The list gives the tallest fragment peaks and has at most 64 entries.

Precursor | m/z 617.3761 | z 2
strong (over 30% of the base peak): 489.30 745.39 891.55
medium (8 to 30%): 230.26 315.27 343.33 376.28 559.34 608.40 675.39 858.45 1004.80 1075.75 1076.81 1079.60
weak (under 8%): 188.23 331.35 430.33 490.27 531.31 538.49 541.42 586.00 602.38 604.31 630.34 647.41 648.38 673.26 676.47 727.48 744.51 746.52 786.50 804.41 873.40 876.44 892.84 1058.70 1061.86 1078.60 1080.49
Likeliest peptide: (tmt)-LSEADLK(tmt), toss-up / (tmt)-ISEADIK(tmt), toss-up
The I/L forms fit the peaks equally well.
Precursor neutral mass: 1232.738 Da
Peak annotations (first sequence): 489.30 (y2); 745.39 (b5); 891.55 (y6); 559.34 (b3); 376.28 (y1); 608.40 (prec-H2O(2+)); 343.33 (b1); 675.39 (y4); 315.27 (a1); 858.45 (b6); 746.52 (b5 iso1); 430.33 (b2); 604.31 (y3); 804.41 (y5); 490.27 (y2 iso1); 630.34 (b4); 602.38 (a4); 531.31 (a3); 676.47 (y4 iso1)

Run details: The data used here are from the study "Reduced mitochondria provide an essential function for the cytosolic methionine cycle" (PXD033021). organism=Paratrimastix pyriformis. The sample: material: cells; tmt channels: differential centrifugation subcellular fractions (LOPIT). Digestion of the proteins employed trypsin. Instrument: Orbitrap Fusion (fragmentation by CID). Expect fragment mass errors of up to 0.5 m/z.